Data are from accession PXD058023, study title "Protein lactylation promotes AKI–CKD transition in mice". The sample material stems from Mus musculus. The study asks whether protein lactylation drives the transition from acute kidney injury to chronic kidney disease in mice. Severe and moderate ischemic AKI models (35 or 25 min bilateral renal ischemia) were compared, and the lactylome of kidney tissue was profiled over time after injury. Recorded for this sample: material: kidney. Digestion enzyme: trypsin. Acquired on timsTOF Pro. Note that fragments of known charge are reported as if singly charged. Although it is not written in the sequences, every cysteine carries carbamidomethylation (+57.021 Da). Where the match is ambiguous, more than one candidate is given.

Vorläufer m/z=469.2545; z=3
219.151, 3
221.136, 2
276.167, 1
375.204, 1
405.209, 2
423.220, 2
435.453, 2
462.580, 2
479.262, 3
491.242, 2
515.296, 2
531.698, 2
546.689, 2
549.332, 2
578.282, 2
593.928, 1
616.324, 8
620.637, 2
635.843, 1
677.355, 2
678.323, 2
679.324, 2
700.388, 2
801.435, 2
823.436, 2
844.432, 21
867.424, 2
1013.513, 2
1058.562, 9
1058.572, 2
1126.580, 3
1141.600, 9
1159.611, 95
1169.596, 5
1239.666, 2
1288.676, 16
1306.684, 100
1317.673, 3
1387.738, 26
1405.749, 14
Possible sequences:
1. VFTK(+86.04)DIHGQFK (90%)
Theoretical neutral mass: 1404.7402 Da | Mass error: +1.1 ppm | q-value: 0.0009 | Organism: Mus musculus | Observed mass: 1404.742 Da
Fragment assignments:
* 219.151 = a2
* 405.209 = y3-NH3
* 479.262 = y4
* 578.282 = int. FTK(+86.04)D
* 616.324 = y5
* 677.355 = b5
* 844.432 = y7
* 1058.562 = y8
* 1141.600 = y9-H2O
* 1159.611 = y9
* 1288.676 = y10-H2O
* 1306.684 = y10
* 1405.749 = precursor